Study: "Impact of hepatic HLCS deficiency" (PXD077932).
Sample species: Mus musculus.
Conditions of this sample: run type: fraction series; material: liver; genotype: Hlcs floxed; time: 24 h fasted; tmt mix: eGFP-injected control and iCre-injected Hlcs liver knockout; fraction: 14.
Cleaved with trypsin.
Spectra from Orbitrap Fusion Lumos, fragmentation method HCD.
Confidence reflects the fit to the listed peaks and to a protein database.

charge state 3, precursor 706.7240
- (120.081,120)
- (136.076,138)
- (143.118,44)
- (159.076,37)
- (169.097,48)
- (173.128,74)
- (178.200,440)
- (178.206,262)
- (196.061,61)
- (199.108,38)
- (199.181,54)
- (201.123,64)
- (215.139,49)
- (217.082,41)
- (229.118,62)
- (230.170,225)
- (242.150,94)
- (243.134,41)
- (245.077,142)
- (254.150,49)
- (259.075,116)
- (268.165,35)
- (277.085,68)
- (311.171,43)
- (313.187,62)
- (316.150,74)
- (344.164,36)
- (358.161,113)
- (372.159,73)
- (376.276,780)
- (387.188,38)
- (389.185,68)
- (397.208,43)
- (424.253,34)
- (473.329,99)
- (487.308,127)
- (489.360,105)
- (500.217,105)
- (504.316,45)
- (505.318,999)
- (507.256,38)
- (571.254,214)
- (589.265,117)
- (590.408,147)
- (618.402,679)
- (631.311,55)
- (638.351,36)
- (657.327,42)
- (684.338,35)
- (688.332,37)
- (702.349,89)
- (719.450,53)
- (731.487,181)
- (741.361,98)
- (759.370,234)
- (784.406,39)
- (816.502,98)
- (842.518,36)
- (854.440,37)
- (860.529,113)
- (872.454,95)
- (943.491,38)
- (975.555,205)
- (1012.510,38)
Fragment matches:
| m/z | ion |
|---|---|
| 376.276 | y1 |
| 505.318 | y2 |
| 618.402 | y3 |
| 731.487 | y4 |
| 860.529 | y5 |
| 975.555 | y6 |
| 277.085 | b2 |
| 589.265 | b5 |
| 702.349 | b6 |
| 759.370 | b7 |
| 872.454 | b8 |
| 943.491 | b9 |
| 487.308 | y2-H2O |
| 842.518 | y5-H2O |
| 259.075 | b2-H2O |
| 372.159 | b3-H2O |
| 500.217 | b4-H2O |
| 571.254 | b5-H2O |
| 638.351 | b6-CH4SO |
| 684.338 | b6-H2O |
| 741.361 | b7-H2O |
| 854.440 | b8-H2O |
| 1012.510 | b10-H2O |
| 159.076 | internal-AS |
| 173.128 | internal-SI-CO |
| 201.123 | internal-SI |
| 215.139 | internal-EL-CO |
| 217.082 | internal-DE-CO |
| 229.118 | internal-ID |
| 242.150 | internal-LQ |
| 243.134 | internal-EL |
| 245.077 | internal-DE |
| 313.187 | internal-LQA |
| 316.150 | internal-SID |
| 358.161 | internal-IDE |
| 387.188 | internal-ASID |
| 389.185 | internal-M[Oxidation]LQ |
| 230.170 | intact tag |
Best hit: EM[Oxidation]LQALGLASIDELIEK[TMT6plex]
Estimated probability: 0.99
Competing matches: -
Molecular formula: C90[13C]4H161N20[15N]O31S; Theoretical neutral mass: 2117.1493 Da; Backbone bonds with an ion: 12 of 16; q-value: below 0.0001; Protein: Glycine dehydrogenase (decarboxylating), mitochondrial (Gldc, Q91W43); Species: Mus musculus